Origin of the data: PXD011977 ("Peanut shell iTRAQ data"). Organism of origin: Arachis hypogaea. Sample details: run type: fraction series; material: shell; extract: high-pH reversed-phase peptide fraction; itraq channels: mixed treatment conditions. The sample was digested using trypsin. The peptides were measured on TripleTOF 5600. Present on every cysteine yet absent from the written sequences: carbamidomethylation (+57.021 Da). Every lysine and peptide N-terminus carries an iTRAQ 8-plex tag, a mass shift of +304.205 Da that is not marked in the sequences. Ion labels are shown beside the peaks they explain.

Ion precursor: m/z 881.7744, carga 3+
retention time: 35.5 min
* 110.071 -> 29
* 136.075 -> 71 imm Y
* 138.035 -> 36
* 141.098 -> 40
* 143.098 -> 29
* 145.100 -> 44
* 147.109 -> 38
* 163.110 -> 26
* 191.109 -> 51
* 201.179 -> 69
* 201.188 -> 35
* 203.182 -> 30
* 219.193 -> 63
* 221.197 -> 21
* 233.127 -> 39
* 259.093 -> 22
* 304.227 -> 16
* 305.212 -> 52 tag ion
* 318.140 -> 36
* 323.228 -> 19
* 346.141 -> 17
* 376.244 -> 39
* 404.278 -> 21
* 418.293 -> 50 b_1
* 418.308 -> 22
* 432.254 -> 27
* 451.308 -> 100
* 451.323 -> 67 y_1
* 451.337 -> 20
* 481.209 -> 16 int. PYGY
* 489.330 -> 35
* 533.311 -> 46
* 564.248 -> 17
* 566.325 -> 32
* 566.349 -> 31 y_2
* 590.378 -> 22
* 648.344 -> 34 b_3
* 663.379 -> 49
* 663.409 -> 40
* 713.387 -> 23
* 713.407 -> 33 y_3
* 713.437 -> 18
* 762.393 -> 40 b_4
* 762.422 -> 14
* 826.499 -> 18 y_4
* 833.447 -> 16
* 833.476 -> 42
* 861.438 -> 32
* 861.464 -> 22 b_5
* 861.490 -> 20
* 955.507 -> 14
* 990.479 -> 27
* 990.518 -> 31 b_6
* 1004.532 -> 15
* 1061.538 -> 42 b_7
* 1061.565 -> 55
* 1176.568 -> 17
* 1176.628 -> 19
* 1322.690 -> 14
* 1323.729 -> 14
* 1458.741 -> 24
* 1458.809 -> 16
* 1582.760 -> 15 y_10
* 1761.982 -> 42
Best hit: IN(deam)DNVEAPYGYM(ox)ELFDK
Chance of being right: 85%
Other candidates: INDN(deam)VEAPYGYM(ox)ELFDK (prob. 15%)
Localization is not certain.
Molecular formula: C105[13C]14H179N25[15N]2O38S
Precursor error: -0.8 ppm
Bonds covered: 10 of 16
Order not fixed by the main ion series: N2-D3, P8-E13